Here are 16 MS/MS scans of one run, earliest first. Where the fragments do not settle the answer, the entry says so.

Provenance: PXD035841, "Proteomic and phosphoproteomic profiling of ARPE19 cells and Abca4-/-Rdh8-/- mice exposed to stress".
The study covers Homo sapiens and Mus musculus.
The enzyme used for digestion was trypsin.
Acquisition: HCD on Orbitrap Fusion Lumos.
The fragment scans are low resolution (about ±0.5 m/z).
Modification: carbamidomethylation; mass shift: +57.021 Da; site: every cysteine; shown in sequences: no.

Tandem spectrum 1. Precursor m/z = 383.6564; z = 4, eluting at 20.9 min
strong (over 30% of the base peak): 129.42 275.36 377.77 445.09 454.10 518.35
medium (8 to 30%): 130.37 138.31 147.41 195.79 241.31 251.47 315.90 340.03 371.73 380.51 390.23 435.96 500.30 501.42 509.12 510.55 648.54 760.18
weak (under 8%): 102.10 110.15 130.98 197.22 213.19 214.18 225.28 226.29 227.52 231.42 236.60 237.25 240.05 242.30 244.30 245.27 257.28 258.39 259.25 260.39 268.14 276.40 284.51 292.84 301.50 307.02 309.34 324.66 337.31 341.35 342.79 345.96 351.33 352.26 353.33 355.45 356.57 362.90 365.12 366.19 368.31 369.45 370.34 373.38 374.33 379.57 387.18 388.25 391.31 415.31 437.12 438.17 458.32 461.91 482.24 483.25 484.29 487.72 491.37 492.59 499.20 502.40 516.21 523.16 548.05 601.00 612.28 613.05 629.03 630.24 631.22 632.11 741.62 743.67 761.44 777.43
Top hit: EQEEQEEEGAGPAE
Confidence: fair, 75%
Explained peaks:
m/z 102.10: a1
m/z 387.18: b3
m/z 630.24: y7
m/z 631.22: y7 iso1
m/z 648.54: b12-H2O²⁺

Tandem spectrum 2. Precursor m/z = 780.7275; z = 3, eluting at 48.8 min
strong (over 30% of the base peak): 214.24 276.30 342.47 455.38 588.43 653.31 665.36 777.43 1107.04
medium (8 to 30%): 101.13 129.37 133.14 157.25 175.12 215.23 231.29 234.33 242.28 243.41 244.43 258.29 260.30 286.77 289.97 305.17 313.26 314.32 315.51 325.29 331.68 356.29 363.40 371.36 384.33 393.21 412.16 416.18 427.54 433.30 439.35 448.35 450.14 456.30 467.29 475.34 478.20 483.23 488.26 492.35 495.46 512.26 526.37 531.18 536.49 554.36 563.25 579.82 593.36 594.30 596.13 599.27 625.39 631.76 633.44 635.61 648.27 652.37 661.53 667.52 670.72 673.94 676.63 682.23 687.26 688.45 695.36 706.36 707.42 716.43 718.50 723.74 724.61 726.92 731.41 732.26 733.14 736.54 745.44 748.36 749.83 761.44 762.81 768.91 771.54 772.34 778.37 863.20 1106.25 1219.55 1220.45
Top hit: LAQIHIQQQDQCVAITEESK isolated at M+1
Confidence: good, 85%
Mods: only the fixed ones | Calculated monoisotopic mass: 2338.1587 Da | Protein's organism: Mus musculus
Explained peaks:
m/z 234.33: y2
m/z 313.26: b3
m/z 363.40: y3
m/z 492.35: y4
m/z 588.43: b10²⁺
m/z 593.36: y5
m/z 594.30: y5 iso1
m/z 652.37: b11²⁺
m/z 706.36: y6
m/z 707.42: y6 iso1
m/z 777.43: y7
m/z 778.37: y7 iso1

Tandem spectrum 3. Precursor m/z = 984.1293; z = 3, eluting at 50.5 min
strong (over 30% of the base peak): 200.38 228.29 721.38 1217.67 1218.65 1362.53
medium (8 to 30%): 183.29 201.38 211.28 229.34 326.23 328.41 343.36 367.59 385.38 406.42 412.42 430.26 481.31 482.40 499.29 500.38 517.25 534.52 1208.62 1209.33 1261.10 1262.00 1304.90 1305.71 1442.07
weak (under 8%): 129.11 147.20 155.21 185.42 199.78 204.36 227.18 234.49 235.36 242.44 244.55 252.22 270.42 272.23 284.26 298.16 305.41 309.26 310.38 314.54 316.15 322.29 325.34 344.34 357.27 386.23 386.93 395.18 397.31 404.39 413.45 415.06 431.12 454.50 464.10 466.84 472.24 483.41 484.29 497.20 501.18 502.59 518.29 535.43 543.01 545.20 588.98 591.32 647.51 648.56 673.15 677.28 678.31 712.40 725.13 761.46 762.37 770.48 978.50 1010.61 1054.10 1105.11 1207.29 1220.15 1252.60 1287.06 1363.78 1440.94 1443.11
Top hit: NLDSSPETSSSMSSVPHSSSIANLQ(+0.98)TASK
Confidence: fair, 65%
Alternative assignments: NLDSSPETSSSMSSVPHSSSIAN(+0.98)LQTASK, speculative, 30%
The doubt is over which residue is modified.
Protein's organism: Mus musculus
Explained peaks for the leading candidate:
m/z 147.20: y1
m/z 200.38: a2
m/z 211.28: b2-NH3
m/z 228.29: b2
m/z 305.41: y3
m/z 326.23: b3-NH3
m/z 343.36: b3
m/z 406.42: y4
m/z 412.42: b4-H2O
m/z 430.26: b4
m/z 431.12: b4 iso1
m/z 499.29: b5-H2O
m/z 648.56: y6
m/z 721.38: y14²⁺
m/z 1010.61: y20²⁺
m/z 1054.10: y21²⁺
m/z 1217.67: y24²⁺
m/z 1261.10: y25²⁺
m/z 1304.90: y26²⁺
m/z 1362.53: y27²⁺
m/z 1442.07: y14
m/z 1443.11: y14 iso1

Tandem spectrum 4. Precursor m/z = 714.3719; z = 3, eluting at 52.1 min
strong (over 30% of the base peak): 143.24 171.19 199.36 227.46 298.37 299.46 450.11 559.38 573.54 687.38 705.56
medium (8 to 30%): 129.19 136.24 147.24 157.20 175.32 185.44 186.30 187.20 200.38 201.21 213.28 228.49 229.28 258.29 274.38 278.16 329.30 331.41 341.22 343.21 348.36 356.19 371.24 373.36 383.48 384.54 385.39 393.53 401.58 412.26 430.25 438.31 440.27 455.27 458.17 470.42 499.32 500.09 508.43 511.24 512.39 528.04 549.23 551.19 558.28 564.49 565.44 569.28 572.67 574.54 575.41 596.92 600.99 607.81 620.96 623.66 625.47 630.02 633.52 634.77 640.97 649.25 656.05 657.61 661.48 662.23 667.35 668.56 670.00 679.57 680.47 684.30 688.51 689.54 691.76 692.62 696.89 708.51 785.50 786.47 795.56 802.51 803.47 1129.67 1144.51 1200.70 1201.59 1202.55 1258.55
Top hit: MAKPEEVLVVENDQGEVVR
Confidence: good, 85%
Mods: none | Calculated monoisotopic mass: 2140.0834 Da
Explained peaks:
m/z 274.38: y2
m/z 373.36: y3
m/z 450.11: b8²⁺
m/z 499.32: b9²⁺
m/z 559.38: y5
m/z 687.38: y6
m/z 688.51: y6 iso1
m/z 785.50: b7
m/z 786.47: b7 iso1
m/z 802.51: y7

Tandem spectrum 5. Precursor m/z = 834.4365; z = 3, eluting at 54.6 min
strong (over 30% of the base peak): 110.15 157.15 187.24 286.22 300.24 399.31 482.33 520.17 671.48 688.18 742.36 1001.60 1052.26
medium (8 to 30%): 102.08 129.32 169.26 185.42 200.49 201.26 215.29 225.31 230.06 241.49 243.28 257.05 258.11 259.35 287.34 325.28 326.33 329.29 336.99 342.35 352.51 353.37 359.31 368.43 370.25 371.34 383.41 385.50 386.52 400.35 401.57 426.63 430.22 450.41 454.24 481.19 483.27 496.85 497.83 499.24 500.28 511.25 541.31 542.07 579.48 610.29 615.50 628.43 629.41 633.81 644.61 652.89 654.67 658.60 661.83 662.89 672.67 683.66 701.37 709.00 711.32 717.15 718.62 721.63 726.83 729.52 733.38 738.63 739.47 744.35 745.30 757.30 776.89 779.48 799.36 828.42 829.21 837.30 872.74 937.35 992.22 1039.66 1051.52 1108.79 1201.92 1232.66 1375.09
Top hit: VGELTQEANALAAGHPAQ(+0.98)APAINTR
Confidence: tentative, 45%
Alternative assignments: VGELTQEANALAAGHPAQAPAINTR isolated at M+1, speculative, 35%; VGELTQEAN(+0.98)ALAAGHPAQAPAINTR, speculative, 15%
Protein's organism: Mus musculus
Explained peaks for the leading candidate:
m/z 110.15: immonium H
m/z 157.15: b2
m/z 286.22: b3
m/z 371.34: a4
m/z 399.31: b4
m/z 400.35: b4 iso1
m/z 482.33: b5-H2O
m/z 628.43: b6
m/z 652.89: y13²⁺
m/z 671.48: y6
m/z 672.67: y6 iso1
m/z 688.18: y14²⁺
m/z 739.47: b7-H2O or y22³⁺
m/z 742.36: y7
m/z 745.30: y15²⁺
m/z 1001.60: y20²⁺
m/z 1039.66: y10
m/z 1052.26: y21²⁺
m/z 1108.79: y22²⁺
m/z 1201.92: y24²⁺

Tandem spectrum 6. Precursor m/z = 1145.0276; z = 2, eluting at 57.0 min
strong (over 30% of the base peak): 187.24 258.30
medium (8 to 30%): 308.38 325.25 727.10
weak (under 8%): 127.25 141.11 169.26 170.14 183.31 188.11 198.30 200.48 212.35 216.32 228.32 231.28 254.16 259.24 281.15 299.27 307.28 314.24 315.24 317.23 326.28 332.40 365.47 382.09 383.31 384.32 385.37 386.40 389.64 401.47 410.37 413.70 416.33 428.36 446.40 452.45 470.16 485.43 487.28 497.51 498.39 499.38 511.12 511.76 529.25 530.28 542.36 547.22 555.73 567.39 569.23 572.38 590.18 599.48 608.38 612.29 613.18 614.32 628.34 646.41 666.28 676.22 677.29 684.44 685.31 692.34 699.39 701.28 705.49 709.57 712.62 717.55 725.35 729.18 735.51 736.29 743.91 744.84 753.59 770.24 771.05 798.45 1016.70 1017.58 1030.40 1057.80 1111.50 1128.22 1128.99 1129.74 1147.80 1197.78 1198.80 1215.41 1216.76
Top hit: NPLGDDDASATASK(+43.01)TETSQVAPA
Confidence: good, 90%
Mods: carbamylation on K14 | Calculated monoisotopic mass: 2288.0404 Da | Protein's organism: Mus musculus
Explained peaks:
m/z 187.24: y2
m/z 212.35: b2
m/z 258.30: y3
m/z 307.28: b3-H2O
m/z 308.38: b3-NH3
m/z 325.25: b3
m/z 485.43: y5
m/z 572.38: y6
m/z 612.29: b6
m/z 699.39: a7
m/z 798.45: b8

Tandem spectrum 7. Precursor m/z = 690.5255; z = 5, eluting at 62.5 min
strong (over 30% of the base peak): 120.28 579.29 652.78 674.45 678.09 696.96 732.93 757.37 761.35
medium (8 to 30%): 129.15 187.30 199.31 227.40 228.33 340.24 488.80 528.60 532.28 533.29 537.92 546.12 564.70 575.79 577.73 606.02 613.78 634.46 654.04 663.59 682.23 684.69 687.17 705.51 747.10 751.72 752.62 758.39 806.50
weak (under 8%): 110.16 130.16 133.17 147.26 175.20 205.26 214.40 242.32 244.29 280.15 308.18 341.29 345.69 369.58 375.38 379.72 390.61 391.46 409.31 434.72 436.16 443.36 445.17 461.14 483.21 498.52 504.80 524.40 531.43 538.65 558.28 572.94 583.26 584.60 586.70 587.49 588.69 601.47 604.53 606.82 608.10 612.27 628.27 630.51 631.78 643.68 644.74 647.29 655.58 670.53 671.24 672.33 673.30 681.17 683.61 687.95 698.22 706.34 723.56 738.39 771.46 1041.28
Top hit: EGSSHNWQHITDQIGM(+15.99)FCFTGLKPEQ(+0.98)VER
Confidence: fair, 65%
Alternative assignments: EGSSHNWQHITDQIGM(+15.99)FCFTGLKPEQVER isolated at M+1, speculative, 10%
Explained peaks for the leading candidate:
m/z 110.16: immonium H
m/z 120.28: immonium F
m/z 175.20: y1
m/z 187.30: b2
m/z 532.28: y4
m/z 579.29: y10²⁺
m/z 606.02: y15³⁺
m/z 612.27: b6
m/z 652.78: y11²⁺
m/z 687.17: precursor-H2O⁵⁺
m/z 696.96: b12²⁺
m/z 732.93: y12²⁺
m/z 806.50: y13²⁺

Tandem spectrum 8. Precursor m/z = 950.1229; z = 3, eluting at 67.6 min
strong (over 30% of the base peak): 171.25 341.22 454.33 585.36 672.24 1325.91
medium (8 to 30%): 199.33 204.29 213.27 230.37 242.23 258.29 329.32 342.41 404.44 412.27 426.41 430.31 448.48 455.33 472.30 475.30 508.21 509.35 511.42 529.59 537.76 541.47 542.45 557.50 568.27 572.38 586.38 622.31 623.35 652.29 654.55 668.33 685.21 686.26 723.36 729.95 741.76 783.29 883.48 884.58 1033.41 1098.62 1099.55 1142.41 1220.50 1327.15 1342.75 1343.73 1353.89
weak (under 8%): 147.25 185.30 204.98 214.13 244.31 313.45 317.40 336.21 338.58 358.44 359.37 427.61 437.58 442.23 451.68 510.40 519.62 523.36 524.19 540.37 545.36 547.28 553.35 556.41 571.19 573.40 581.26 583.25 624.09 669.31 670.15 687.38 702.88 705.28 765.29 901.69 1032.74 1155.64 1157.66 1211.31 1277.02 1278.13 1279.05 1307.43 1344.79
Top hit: no peptide assigned

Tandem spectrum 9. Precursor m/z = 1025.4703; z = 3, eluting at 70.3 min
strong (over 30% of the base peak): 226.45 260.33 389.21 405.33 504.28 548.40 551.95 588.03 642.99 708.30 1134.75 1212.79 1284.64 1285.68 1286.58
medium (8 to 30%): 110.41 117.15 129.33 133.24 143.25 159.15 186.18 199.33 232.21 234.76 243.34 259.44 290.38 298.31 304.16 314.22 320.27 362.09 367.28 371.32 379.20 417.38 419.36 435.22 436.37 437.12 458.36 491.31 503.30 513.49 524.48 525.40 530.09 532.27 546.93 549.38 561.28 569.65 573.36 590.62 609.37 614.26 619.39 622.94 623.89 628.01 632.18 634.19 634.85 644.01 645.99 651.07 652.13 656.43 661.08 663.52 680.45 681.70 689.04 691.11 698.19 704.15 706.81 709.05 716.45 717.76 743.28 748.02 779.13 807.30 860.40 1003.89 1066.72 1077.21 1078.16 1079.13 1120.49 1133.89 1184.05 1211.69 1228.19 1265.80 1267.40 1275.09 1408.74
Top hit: VCEDFGVIATFDPKPIPGNWDGAGCHTN
Confidence: firm, 99%
Mods: only the fixed ones | Calculated monoisotopic mass: 3073.3698 Da | Protein's organism: Mus musculus
Explained peaks:
m/z 133.24: y1
m/z 159.15: immonium W
m/z 232.21: a2
m/z 260.33: b2
m/z 371.32: y3
m/z 389.21: b3
m/z 504.28: b4
m/z 588.03: y5
m/z 708.30: b6
m/z 716.45: y7
m/z 807.30: b7
m/z 1134.75: y21²⁺
m/z 1212.79: y23²⁺
m/z 1285.68: y12
m/z 1286.58: y12 iso1

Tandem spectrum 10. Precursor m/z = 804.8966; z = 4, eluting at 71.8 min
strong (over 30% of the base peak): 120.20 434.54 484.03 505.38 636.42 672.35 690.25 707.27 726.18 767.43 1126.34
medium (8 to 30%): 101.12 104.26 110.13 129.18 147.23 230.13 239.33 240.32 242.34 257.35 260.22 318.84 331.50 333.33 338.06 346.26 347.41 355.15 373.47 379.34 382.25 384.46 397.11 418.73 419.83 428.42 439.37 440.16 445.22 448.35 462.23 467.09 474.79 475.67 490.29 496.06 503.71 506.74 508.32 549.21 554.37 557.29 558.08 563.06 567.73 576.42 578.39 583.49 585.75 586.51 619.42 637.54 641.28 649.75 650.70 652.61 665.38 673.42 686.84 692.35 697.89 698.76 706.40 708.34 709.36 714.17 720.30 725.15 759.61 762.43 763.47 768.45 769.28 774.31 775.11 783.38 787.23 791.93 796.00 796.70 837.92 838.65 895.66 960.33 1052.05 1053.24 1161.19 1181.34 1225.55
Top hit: QLHEQAMQFGQLLTHLDTTQQMMASSLK isolated at M+1
Confidence: good, 85%
Mods: none | Calculated monoisotopic mass: 3214.5573 Da | Protein's organism: Mus musculus
Explained peaks:
m/z 101.12: a1
m/z 104.26: immonium M
m/z 110.13: immonium H
m/z 120.20: immonium F
m/z 129.18: y1-H2O
m/z 147.23: y1
m/z 260.22: y2
m/z 318.84: b5²⁺ or y6²⁺
m/z 347.41: y3
m/z 379.34: b3
m/z 384.46: y7²⁺
m/z 419.83: b7²⁺
m/z 484.03: b8²⁺
m/z 490.29: b4-H2O
m/z 505.38: y5
m/z 508.32: b4
m/z 557.29: b9²⁺
m/z 619.42: y6-NH3 or b5-NH3
m/z 636.42: y6 or b5
m/z 706.40: b12²⁺
m/z 767.43: y7
m/z 768.45: y7 iso1
m/z 796.00: y14²⁺
m/z 895.66: y8
m/z 1052.05: y19²⁺
m/z 1161.19: b20²⁺
m/z 1225.55: y11 or b21²⁺

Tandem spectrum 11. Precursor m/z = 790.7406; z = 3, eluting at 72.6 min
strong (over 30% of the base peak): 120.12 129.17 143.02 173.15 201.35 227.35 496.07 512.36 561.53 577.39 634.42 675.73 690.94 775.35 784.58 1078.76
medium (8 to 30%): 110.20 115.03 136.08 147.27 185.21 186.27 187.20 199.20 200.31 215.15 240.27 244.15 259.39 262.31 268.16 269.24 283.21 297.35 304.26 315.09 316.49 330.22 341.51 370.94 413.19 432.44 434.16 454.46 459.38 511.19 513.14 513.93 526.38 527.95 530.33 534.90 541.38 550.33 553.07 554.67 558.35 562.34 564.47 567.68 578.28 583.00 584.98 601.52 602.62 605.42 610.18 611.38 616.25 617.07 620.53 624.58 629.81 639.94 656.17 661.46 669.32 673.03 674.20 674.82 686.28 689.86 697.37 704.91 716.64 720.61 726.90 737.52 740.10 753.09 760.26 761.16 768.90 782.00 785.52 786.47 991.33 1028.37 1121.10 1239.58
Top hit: EKPGQ(+0.98)VSEVAQLISQTLEQER
Confidence: tentative, 60%
Alternative assignments: EKPGQVSEVAQLISQ(+0.98)TLEQER, speculative, 15%
The doubt is over which residue is modified.
Explained peaks for the leading candidate:
m/z 304.26: y2
m/z 513.93: b10²⁺
m/z 634.42: b12²⁺
m/z 673.03: y11²⁺
m/z 674.20: y5
m/z 690.94: b13²⁺
m/z 775.35: y6
m/z 784.58: precursor-H2O³⁺
m/z 1121.10: y20²⁺

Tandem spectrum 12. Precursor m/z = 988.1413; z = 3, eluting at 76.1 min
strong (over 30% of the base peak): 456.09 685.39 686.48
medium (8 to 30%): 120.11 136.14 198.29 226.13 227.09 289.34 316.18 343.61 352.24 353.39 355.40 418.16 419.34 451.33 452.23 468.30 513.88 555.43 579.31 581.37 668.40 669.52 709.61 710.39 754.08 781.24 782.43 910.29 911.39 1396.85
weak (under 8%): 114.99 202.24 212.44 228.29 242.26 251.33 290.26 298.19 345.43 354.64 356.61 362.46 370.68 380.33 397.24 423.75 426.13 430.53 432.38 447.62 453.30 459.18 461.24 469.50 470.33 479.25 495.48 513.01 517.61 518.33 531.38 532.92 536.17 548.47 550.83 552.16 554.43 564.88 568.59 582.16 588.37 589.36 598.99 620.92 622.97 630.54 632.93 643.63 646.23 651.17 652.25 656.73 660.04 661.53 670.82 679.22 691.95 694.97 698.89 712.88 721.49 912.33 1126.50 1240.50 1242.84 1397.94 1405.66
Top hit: AEPQELLQLDGYTVDYTDPQPGLEGGR isolated at M+1
Confidence: fair, 65%
Alternative assignments: AEPQELLQLDGYTVDYTDPQ(+0.98)PGLEGGR, speculative, 20%
Deamidation and a 13C precursor both add about 1 Da.
Explained peaks for the leading candidate:
m/z 136.14: immonium Y
m/z 289.34: y3
m/z 298.19: b3
m/z 418.16: y4
m/z 426.13: b4
m/z 456.09: y9²⁺
m/z 531.38: y5
m/z 555.43: b5
m/z 588.37: y6
m/z 668.40: b6
m/z 669.52: b6 iso1
m/z 685.39: y7
m/z 686.48: y7 iso1
m/z 781.24: b7
m/z 910.29: y9
m/z 911.39: y9 iso1
m/z 1126.50: y11

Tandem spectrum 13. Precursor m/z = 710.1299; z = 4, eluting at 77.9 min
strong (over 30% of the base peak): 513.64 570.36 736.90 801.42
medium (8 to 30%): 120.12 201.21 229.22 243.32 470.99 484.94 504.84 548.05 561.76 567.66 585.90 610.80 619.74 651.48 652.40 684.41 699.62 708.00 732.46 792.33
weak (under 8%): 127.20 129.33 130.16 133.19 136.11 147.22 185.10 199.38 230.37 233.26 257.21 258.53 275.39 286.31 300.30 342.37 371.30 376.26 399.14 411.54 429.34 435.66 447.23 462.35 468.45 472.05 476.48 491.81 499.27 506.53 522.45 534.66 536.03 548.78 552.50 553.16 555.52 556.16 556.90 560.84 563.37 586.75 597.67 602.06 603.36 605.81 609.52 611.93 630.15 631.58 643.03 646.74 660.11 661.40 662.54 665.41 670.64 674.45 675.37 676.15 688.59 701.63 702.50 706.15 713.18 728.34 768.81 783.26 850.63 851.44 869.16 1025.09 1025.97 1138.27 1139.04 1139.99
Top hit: no peptide assigned

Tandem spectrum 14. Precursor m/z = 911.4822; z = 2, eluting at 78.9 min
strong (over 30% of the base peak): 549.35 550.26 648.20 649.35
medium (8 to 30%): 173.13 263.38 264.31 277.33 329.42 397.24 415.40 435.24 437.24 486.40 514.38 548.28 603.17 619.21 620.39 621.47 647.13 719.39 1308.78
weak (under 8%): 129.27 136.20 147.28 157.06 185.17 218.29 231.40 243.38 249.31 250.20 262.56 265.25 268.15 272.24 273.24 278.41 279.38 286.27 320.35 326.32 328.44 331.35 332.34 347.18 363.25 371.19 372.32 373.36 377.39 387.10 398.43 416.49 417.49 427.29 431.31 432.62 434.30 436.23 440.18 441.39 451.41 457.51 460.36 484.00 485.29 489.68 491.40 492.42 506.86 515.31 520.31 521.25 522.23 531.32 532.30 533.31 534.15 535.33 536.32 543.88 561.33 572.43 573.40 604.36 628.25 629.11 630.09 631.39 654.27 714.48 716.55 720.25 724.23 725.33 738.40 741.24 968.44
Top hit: SPTEVN(+0.98)LLTFASTLEAK
Confidence: speculative, 35%
Explained peaks:
m/z 147.28: y1
m/z 185.17: b2
m/z 218.29: y2
m/z 268.15: b3-H2O
m/z 286.27: b3
m/z 347.18: y3
m/z 397.24: b4-H2O
m/z 398.43: b4-H2O iso1
m/z 415.40: b4
m/z 416.49: b4 iso1
m/z 460.36: y4
m/z 486.40: a5
m/z 514.38: b5
m/z 561.33: y5
m/z 631.39: y6-NH3
m/z 648.20: y6
m/z 714.48: a7
m/z 719.39: y7
m/z 1308.78: y12

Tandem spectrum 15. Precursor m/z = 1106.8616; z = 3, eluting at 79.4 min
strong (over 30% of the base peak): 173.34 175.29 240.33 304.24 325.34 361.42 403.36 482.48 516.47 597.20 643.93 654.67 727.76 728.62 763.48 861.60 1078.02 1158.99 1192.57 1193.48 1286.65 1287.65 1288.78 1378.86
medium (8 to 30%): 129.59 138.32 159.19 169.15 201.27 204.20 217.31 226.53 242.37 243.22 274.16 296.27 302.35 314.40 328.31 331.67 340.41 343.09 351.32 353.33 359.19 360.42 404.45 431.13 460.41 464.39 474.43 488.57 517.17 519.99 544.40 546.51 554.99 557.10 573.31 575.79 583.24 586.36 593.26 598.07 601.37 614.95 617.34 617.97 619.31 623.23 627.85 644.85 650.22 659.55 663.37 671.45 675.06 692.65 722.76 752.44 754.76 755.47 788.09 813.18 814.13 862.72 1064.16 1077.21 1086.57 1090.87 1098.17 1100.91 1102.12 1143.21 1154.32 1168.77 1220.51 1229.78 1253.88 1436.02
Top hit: TVCIYGHLDVQPAALEDGWDSEPFTLVER isolated at M+1
Confidence: fair, 80%
Alternative assignments: TVCIYGHLDVQ(+0.98)PAALEDGWDSEPFTLVER, speculative, 5%
Deamidation and a 13C precursor both add about 1 Da.
Explained peaks for the leading candidate:
m/z 159.19: immonium W
m/z 173.34: a2
m/z 175.29: y1
m/z 201.27: b2
m/z 304.24: y2
m/z 361.42: b3
m/z 403.36: y3
m/z 404.45: y3 iso1
m/z 474.43: b4
m/z 516.47: y4
m/z 597.20: y10²⁺
m/z 617.34: y5
m/z 643.93: b11²⁺
m/z 692.65: b12²⁺
m/z 763.48: b14²⁺
m/z 861.60: y7
m/z 862.72: y7 iso1
m/z 1100.91: precursor-H2O³⁺
m/z 1192.57: y10
m/z 1193.48: y10 iso1
m/z 1286.65: b11
m/z 1378.86: y11
m/z 1436.02: y12

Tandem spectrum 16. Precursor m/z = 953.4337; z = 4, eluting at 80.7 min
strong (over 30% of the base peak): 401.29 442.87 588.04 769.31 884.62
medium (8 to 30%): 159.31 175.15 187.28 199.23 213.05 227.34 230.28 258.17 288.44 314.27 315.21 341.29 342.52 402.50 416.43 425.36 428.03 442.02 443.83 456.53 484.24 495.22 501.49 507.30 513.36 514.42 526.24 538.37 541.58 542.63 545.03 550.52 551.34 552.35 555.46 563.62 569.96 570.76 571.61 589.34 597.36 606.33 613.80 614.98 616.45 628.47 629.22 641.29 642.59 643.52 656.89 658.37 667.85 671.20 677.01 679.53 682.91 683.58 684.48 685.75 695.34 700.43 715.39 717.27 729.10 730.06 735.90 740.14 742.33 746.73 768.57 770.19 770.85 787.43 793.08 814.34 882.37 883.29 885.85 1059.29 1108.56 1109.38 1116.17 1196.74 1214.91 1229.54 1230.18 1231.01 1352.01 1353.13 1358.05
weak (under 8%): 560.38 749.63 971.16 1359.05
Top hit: DPDQGGAQIPEPCGTGDPGSAEASGTQDTEPSLWLLR isolated at M+1
Confidence: tentative, 60%
Alternative assignments: DPDQGGAQIPEPCGTGDPGSAEASGTQ(+0.98)DTEPSLWLLR, speculative, 15%
Deamidation and a 13C precursor both add about 1 Da.
Explained peaks for the leading candidate:
m/z 175.15: y1
m/z 213.05: b2
m/z 401.29: y3
m/z 442.87: y7²⁺
m/z 495.22: b5-H2O
m/z 507.30: y8²⁺
m/z 641.29: b7
m/z 679.53: y11²⁺
m/z 700.43: y5
m/z 749.63: y13-H2O²⁺
m/z 769.31: b8
m/z 770.19: b8 iso1
m/z 787.43: y6
m/z 882.37: b9
m/z 884.62: y7
m/z 1108.56: b11
m/z 1229.54: y10